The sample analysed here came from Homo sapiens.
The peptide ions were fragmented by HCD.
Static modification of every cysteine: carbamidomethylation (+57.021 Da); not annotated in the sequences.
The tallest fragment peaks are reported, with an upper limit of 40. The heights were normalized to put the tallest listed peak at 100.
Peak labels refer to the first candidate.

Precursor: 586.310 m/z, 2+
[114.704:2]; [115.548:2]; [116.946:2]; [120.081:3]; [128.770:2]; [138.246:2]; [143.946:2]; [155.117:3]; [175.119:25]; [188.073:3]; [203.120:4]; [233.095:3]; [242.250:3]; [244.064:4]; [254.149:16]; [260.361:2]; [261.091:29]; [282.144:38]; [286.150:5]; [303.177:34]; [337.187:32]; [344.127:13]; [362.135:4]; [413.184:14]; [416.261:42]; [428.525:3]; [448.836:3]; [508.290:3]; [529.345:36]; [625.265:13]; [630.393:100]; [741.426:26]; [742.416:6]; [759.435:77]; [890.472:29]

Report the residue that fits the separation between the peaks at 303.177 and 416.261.
The gap equals 113.084 and corresponds to leucine or isoleucine (L/I), which has a residue mass of 113.084.

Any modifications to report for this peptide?
The answer is yes: cyclisation to pyroglutamate on the N-terminus.

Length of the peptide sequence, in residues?
Number of residues: 10.

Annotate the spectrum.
{"175.12": "y1", "303.18": "y2", "416.26": "y3", "529.35": "y4", "630.39": "y5", "759.44": "y6", "890.47": "y7", "282.14": "b3", "413.18": "b4", "286.15": "y2-NH3", "741.43": "y6-H2O", "625.27": "b6-H2O", "254.15": "a3", "233.10": "int(ME-CO)", "261.09": "int(ME)", "344.13": "int(MET-H2O)", "362.14": "int(MET)"}

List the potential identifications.
[-17.0265]-QAVMETLLQR (confidence 99%)

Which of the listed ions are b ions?
b3 and b4.